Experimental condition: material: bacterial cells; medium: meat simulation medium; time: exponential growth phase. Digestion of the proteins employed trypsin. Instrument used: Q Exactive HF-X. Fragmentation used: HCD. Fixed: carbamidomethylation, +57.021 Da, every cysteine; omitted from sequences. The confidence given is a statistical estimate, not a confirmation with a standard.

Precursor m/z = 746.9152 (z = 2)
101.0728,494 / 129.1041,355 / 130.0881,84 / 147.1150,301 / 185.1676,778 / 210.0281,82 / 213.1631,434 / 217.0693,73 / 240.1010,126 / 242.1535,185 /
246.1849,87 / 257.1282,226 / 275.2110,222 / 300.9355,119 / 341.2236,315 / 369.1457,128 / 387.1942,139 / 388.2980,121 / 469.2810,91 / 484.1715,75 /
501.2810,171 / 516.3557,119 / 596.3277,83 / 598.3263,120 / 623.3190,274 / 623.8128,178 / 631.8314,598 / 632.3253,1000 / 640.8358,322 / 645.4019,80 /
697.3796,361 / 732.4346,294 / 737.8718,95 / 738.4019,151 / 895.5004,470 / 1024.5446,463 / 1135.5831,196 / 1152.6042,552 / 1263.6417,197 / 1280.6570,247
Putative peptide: VLQQEYSEQLKK
Assignment confidence: 99%
Mods: none
Chemical formula: C66H109N17O22
Calculated monoisotopic mass: 1491.7933 Da
Mass error: +15.1 ppm
Matched intensity: 84%
Cleavages seen: 11 of 11
Neutral mass: 1491.816 Da
Fragment annotation: 101.0728: imm. Q, 129.1041: y1-18, 130.0881: y1-17, 147.1150: y1, 185.1676: a2, 213.1631: b2, 242.1535: int. LQ, 257.1282: int. QQ, 275.2110: y2, 341.2236: b3, 388.2980: y3, 469.2810: b4, 516.3557: y4, 598.3263: b5, 631.8314: y10-18^2, 632.3253: y10-17^2, 640.8358: y10^2, 645.4019: y5, 697.3796: y11^2, 732.4346: y6, 738.4019: prec-17^2, 895.5004: y7, 1024.5446: y8, 1135.5831: y9-17, 1152.6042: y9, 1263.6417: y10-17, 1280.6570: y10